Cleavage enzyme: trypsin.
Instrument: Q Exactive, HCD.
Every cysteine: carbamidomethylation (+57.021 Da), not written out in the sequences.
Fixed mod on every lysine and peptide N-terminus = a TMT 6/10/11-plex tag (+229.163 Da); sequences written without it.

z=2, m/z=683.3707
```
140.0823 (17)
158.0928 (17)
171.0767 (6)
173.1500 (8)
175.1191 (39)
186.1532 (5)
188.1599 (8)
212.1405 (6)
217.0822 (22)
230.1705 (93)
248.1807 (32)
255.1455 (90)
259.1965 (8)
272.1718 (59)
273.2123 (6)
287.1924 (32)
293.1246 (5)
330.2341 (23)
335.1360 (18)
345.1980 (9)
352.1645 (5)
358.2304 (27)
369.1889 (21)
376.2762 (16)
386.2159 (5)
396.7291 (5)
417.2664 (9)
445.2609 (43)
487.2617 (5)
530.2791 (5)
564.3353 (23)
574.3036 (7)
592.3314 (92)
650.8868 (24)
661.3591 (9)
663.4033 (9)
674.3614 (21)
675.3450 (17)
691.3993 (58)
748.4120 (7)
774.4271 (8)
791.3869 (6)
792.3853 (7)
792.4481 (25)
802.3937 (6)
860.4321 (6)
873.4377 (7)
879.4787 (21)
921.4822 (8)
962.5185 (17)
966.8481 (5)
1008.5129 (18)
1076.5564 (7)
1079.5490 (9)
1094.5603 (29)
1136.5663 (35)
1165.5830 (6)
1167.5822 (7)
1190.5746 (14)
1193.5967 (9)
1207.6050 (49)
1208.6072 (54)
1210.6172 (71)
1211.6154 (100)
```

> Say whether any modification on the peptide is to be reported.
Nope.

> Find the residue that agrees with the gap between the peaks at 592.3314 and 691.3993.
Observed difference: 99.0679. Matching residue: valine (V). Residue mass: 99.0684.

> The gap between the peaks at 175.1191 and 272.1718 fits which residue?
Gap of 97.0527 observed, consistent with residue mass 97.0528 for proline (P).

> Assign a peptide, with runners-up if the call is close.
- GASFVTSTNPR (confidence 99%)

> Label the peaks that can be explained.
y1-NH3 = 158.0928, y1 = 175.1191, cleaved tag = 230.1705, y2-NH3 = 255.1455, a1 = 259.1965, y2 = 272.1718, b1 = 287.1924, a2 = 330.2341, b2 = 358.2304, y3-NH3 = 369.1889, y3 = 386.2159, a3 = 417.2664, b3 = 445.2609, y4 = 487.2617, a4 = 564.3353, b4 = 592.3314, a5 = 663.4033, precursor-H2O++ = 674.3614, y6 = 675.3450, b5 = 691.3993, b6 = 792.4481, b7 = 879.4787, y8 = 921.4822, b8-H2O = 962.5185, y9 = 1008.5129, b9-H2O = 1076.5564, y10 = 1079.5490, b9 = 1094.5603

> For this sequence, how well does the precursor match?
m/z calculated: 683.3698. Resulting error: +1.3 ppm.

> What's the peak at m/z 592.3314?
You are looking at b4 at m/z 592.3314, which corresponds to the first 4 residues (GASF), charge 1+.

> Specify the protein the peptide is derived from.
DNA ligase 3 (LIG3, P49916), residues 214 to 224.

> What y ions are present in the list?
y1, y2, y3, y4, y6, y8, y9 and y10.